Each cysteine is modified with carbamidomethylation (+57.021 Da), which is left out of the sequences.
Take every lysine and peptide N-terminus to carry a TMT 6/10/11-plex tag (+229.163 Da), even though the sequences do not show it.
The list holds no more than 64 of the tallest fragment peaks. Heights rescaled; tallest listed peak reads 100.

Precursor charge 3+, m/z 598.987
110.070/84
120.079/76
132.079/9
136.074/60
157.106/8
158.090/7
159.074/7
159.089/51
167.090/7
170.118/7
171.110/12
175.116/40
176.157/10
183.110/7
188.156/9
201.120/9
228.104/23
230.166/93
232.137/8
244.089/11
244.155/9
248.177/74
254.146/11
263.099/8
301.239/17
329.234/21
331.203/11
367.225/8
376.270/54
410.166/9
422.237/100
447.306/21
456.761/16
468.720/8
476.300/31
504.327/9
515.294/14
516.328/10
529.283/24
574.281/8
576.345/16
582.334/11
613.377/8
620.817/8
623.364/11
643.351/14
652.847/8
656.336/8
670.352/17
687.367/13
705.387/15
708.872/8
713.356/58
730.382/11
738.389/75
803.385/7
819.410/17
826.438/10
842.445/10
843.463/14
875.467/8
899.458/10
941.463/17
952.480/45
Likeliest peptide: VFFDVDIGGERVGR [0.99]
Modified residues: only the fixed ones
Monoisotopic mass: 1793.9627 Da
Matched intensity: 52%
Bonds covered: 10 of 13
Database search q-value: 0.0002
Protein match: Peptidyl-prolyl cis-trans isomerase D (Ppid, Q9CR16)
Observed mass: 1793.939 Da
Order not shown by the fragments: V5-D6, G8-E10
Annotation:
110.070/84 "unassigned"
120.079/76 "imm F"
132.079/9 "unassigned"
136.074/60 "unassigned"
157.106/8 "y1-H2O"
158.090/7 "y1-NH3"
159.074/7 "unassigned"
159.089/51 "unassigned"
167.090/7 "unassigned"
170.118/7 "unassigned"
171.110/12 "int. IG"
175.116/40 "y1"
176.157/10 "unassigned"
183.110/7 "unassigned"
188.156/9 "unassigned"
201.120/9 "unassigned"
228.104/23 "unassigned"
230.166/93 "tag ion"
232.137/8 "y2"
244.089/11 "int. GGE"
244.155/9 "y4 2+"
248.177/74 "unassigned"
254.146/11 "unassigned"
263.099/8 "int. FD"
301.239/17 "a1"
329.234/21 "b1"
331.203/11 "y3"
367.225/8 "unassigned"
376.270/54 "unassigned"
410.166/9 "int. FFD"
422.237/100 "y8 2+"
447.306/21 "unassigned"
456.761/16 "unassigned"
468.720/8 "unassigned"
476.300/31 "b2"
504.327/9 "unassigned"
515.294/14 "unassigned"
516.328/10 "unassigned"
529.283/24 "y10 2+"
574.281/8 "unassigned"
576.345/16 "unassigned"
582.334/11 "unassigned"
613.377/8 "unassigned"
620.817/8 "unassigned"
623.364/11 "b3"
643.351/14 "unassigned"
652.847/8 "unassigned"
656.336/8 "y6-NH3"
670.352/17 "unassigned"
687.367/13 "unassigned"
705.387/15 "unassigned"
708.872/8 "unassigned"
713.356/58 "y7-NH3"
730.382/11 "y7"
738.389/75 "b4"
803.385/7 "unassigned"
819.410/17 "unassigned"
826.438/10 "y8-NH3"
842.445/10 "unassigned"
843.463/14 "y8"
875.467/8 "unassigned"
899.458/10 "unassigned"
941.463/17 "y9-NH3"
952.480/45 "b6"

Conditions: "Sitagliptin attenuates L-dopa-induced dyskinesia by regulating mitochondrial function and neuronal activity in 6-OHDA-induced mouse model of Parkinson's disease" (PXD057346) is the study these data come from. In terms of species, the sample is from Mus musculus. Sample conditions: run type: fraction series; material: striatum; mixed conditions: vehicle + L-dopa and sitagliptin + L-dopa; fraction: fraction 09. The peptides come from proteins digested with trypsin. Acquisition details: instrument Orbitrap Exploris 240, fragmentation HCD.